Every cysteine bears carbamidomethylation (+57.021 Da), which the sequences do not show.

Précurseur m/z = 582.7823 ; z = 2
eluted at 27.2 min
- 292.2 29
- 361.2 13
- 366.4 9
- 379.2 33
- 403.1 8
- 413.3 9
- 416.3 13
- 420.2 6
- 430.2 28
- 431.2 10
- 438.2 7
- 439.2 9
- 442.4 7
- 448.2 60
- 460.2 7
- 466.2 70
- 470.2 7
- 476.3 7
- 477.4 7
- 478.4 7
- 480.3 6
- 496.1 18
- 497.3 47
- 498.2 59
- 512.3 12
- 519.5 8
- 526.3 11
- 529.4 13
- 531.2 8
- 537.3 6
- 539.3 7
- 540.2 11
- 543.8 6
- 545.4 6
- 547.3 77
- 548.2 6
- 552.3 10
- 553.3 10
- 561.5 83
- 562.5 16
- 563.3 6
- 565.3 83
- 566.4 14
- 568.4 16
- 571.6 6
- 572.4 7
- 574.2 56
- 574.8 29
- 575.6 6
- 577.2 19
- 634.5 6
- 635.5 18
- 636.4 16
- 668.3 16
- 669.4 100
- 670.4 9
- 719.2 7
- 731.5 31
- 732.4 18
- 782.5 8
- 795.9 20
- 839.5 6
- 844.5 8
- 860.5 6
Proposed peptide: [+43.0058]-MASTPHPPGAR (confidence 25%)
Labelled peaks:
- 292.2 29 unassigned
- 361.2 13 unassigned
- 366.4 9 y7++
- 379.2 33 unassigned
- 403.1 8 unassigned
- 413.3 9 unassigned
- 416.3 13 b4-H2O
- 420.2 6 unassigned
- 430.2 28 unassigned
- 431.2 10 unassigned
- 438.2 7 unassigned
- 439.2 9 unassigned
- 442.4 7 unassigned
- 448.2 60 unassigned
- 460.2 7 unassigned
- 466.2 70 unassigned
- 470.2 7 unassigned
- 476.3 7 unassigned
- 477.4 7 unassigned
- 478.4 7 unassigned
- 480.3 6 y5-NH3
- 496.1 18 unassigned
- 497.3 47 y5
- 498.2 59 unassigned
- 512.3 12 unassigned
- 519.5 8 unassigned
- 526.3 11 unassigned
- 529.4 13 unassigned
- 531.2 8 b5
- 537.3 6 unassigned
- 539.3 7 unassigned
- 540.2 11 unassigned
- 543.8 6 unassigned
- 545.4 6 unassigned
- 547.3 77 unassigned
- 548.2 6 unassigned
- 552.3 10 unassigned
- 553.3 10 unassigned
- 561.5 83 unassigned
- 562.5 16 unassigned
- 563.3 6 unassigned
- 565.3 83 unassigned
- 566.4 14 unassigned
- 568.4 16 unassigned
- 571.6 6 unassigned
- 572.4 7 unassigned
- 574.2 56 parent-H2O++
- 574.8 29 unassigned
- 575.6 6 unassigned
- 577.2 19 unassigned
- 634.5 6 y6
- 635.5 18 unassigned
- 636.4 16 unassigned
- 668.3 16 b6
- 669.4 100 unassigned
- 670.4 9 unassigned
- 719.2 7 unassigned
- 731.5 31 y7
- 732.4 18 y7 13C
- 782.5 8 unassigned
- 795.9 20 unassigned
- 839.5 6 unassigned
- 844.5 8 b8-H2O
- 860.5 6 unassigned

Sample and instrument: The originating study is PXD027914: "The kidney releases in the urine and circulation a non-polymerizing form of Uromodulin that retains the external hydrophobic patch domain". The biological material was derived from Homo sapiens. Experimental condition: method: Orbitrap Fusion Lumos, trypsin digest, CID. Proteins were digested with trypsin. Precursors were fragmented using CID. Low-resolution MS/MS; allow 0.5 m/z on fragment masses.